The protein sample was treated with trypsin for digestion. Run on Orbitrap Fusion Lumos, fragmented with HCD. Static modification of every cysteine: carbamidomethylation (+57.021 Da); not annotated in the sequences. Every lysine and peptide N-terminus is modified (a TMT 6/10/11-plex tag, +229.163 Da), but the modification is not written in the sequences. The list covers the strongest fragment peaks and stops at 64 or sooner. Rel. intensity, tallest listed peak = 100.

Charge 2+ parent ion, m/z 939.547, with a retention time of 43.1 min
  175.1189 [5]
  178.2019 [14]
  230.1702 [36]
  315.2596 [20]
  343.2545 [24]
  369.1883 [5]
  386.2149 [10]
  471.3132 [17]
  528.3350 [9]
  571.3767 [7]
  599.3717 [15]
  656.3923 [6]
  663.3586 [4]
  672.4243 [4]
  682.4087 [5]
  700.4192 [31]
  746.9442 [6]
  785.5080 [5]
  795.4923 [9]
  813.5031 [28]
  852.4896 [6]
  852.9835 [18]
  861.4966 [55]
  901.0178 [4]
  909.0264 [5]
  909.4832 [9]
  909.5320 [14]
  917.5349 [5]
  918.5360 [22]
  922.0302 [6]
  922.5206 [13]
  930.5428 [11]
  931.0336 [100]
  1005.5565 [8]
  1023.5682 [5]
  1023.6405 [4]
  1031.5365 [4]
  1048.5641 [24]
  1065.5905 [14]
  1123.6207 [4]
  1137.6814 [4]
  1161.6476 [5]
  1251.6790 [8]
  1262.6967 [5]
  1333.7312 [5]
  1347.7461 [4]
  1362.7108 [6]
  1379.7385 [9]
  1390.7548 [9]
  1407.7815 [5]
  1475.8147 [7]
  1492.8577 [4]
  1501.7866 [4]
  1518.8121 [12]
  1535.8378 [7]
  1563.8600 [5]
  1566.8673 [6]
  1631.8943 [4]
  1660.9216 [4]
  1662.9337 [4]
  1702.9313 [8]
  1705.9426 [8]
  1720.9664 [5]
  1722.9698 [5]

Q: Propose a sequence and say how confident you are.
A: IQGATIPINQARPNR (0.99)

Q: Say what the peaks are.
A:
175.1189,y1+
230.1702,whole tag
315.2596,a1+
343.2545,b1+
369.1883,y3-NH3+
386.2149,y3+
471.3132,b2+
528.3350,b3+
571.3767,a4+
599.3717,b4+
672.4243,a5+
682.4087,b5-H2O+
700.4192,b5+
746.9442,b12++
785.5080,a6+
795.4923,b6-H2O+
813.5031,b6+
852.4896,b14++
930.5428,p-H2O++
931.0336,p-NH3++
1023.6405,b8+
1048.5641,y9-NH3+
1065.5905,y9+
1137.6814,b9+
1161.6476,y10-NH3+
1262.6967,y11-NH3+
1333.7312,y12-NH3+
1390.7548,y13-NH3+
1407.7815,y13+
1518.8121,y14-NH3+
1535.8378,y14+

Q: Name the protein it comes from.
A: Cytosolic 10-formyltetrahydrofolate dehydrogenase (Aldh1l1, Q8R0Y6), residues 540 to 554.

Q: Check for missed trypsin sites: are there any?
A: Count: 0.